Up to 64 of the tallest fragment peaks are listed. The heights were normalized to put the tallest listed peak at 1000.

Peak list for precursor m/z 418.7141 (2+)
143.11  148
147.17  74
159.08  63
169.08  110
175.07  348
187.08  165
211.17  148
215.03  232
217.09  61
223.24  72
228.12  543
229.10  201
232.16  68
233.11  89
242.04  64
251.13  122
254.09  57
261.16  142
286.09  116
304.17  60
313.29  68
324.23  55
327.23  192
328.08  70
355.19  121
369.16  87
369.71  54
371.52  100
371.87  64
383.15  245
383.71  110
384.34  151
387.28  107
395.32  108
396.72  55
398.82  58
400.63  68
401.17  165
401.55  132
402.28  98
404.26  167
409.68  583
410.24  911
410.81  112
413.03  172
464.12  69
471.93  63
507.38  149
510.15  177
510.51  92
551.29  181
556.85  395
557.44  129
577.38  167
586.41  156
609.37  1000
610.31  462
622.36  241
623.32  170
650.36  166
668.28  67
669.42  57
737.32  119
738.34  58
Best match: VQVDYGR 99%
Modified residues: none
Formula: C36H57N11O12
Calculated mass: 835.4188 Da
Intensity explained: 36%
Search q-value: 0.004
From protein: 1-deoxy-D-xylulose 5-phosphate reductoisomerase, apicoplastic (AB1Y20_022848, A0AB34JEX5)
Protein positions: 335-341
Measured neutral mass: 835.414 Da
Residues whose order the peaks leave open: none
Ion assignments:
175.07 → y1
232.16 → y2
395.32 → y3
510.15 → y4
609.37 → y5
737.32 → y6
369.16 → y6 2+
228.12 → b2
327.23 → b3
211.17 → b2-NH3
409.68 → parent-H2O 2+
610.31 → y5 13C
738.34 → y6 13C

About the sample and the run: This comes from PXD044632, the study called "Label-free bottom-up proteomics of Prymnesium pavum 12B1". The sample was prepared from Prymnesium parvum. Lyophilized cells lysed in urea/SDS buffer, sonicated, reduced (DTT), alkylated (IAA), trypsin digested; nanoLC C18 (150 mm) 183-min gradient, Orbitrap Fusion positive mode, data-dependent HCD with ion-trap MS2. Sample conditions: strain: 12B1; material: lyophilized cell pellet; extract: tryptic peptides (urea/SDS lysate). The digesting enzyme was trypsin. Data were collected with CID fragmentation on Orbitrap Fusion. Low-resolution MS/MS; allow 0.5 m/z on fragment masses.